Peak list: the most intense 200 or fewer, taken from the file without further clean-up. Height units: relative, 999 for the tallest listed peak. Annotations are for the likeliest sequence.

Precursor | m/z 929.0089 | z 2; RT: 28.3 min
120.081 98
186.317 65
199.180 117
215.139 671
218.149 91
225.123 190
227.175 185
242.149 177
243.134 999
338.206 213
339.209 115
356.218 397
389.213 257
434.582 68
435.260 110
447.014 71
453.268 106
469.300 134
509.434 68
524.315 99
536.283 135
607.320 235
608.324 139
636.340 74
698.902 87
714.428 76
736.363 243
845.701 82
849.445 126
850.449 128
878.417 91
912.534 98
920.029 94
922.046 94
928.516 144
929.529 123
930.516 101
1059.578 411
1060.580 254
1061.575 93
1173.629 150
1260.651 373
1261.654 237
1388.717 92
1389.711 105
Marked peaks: y2 = 218.149, y4 = 389.213, y5 = 536.283, y6 = 607.320, y7 = 736.363, y8 = 849.445, y10 = 1059.578, y11 = 1173.629, y12 = 1260.651, y13 = 1388.717, b2 = 243.134, b3 = 356.218, b4 = 469.300, b2-H2O = 225.123, b3-H2O = 338.206, a2 = 215.139, internal II-CO = 199.180, internal II = 227.175, internal LQ = 242.149, internal PLLE = 453.268, imm. F = 120.081, y6+i = 608.324, y8+i = 850.449, y10+i = 1060.580, y10+2i = 1061.575, y12+i = 1261.654, y13+i = 1389.711
Putative peptide: EIILQSNPLLEAFGNAK (99%)
Modified residues: none
Intensity explained: 79%
Cleavages seen: 12 of 16
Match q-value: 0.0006
Source protein: Myosin-Ie (PAL_GLEAN10023423, L5K239)
Position in protein: 143-159
Protein's organism: Pteropus alecto
Neutral mass: 1856.003 Da

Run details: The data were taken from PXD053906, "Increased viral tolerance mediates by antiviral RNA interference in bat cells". This one is from Pteropus alecto. Recorded for this sample: strain: PaKi (bat kidney cell line); material: cell lysate immunoprecipitate; treatment: Sindbis virus (SINV-GFP) infection; dose: MOI 0.5; time: 24 h post infection; extract: J2 anti-dsRNA antibody pull-down. Peptides were produced with trypsin as the protease. Spectra were recorded on Q Exactive HF using HCD fragmentation.